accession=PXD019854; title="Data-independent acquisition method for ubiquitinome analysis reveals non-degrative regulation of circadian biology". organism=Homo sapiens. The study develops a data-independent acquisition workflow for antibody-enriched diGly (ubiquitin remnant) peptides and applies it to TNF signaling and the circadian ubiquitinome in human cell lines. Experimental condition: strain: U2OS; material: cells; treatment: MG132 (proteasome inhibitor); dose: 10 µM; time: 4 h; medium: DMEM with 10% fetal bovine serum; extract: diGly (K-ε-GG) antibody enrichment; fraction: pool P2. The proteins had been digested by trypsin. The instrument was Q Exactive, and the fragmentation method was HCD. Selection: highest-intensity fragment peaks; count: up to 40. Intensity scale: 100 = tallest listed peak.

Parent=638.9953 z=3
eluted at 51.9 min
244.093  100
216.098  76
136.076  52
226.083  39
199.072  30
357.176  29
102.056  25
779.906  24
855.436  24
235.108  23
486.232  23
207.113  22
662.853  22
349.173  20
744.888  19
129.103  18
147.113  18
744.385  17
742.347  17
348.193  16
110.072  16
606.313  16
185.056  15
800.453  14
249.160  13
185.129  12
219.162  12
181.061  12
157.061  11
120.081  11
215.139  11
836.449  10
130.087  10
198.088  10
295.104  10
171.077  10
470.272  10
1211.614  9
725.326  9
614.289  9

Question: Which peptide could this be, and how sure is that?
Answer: {"NEIAYLNK[+114.0429]LQQHSDK": "99%"}

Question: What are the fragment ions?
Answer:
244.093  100 b_2
216.098  76 a_2
136.076  52 immonium Y
226.083  39 b_2-H2O
199.072  30 none
357.176  29 b_3
102.056  25 immonium E
779.906  24 y_12++
855.436  24 y_7
235.108  23 y_4-NH3++
486.232  23 y_4
207.113  22 none
662.853  22 y_10++
349.173  20 y_3
744.888  19 y_11++ isotope
129.103  18 y_1-H2O
147.113  18 y_1
744.385  17 y_11++
742.347  17 y_6
348.193  16 internal IAY
110.072  16 immonium H
606.313  16 y_9++
185.056  15 none
800.453  14 none
249.160  13 none
185.129  12 internal IA
219.162  12 none
181.061  12 none
157.061  11 none
120.081  11 none
215.139  11 none
836.449  10 y_13++
130.087  10 y_1-NH3
198.088  10 none
295.104  10 none
171.077  10 none
470.272  10 internal LNK[+114.0429]
1211.614  9 y_9
725.326  9 y_6-NH3
614.289  9 y_5

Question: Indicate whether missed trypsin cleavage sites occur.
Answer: No.

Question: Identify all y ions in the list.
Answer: y1, y3, y4, y5, y6, y7, y9, y10, y11, y12 and y13.

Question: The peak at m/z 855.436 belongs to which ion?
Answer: You are looking at y_7 at m/z 855.436, which corresponds to the last 7 residues (LQQHSDK), charge 1+.

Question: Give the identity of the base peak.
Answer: m/z 244.093 is due to b_2, that is, the first 2 residues (NE), charge 1+.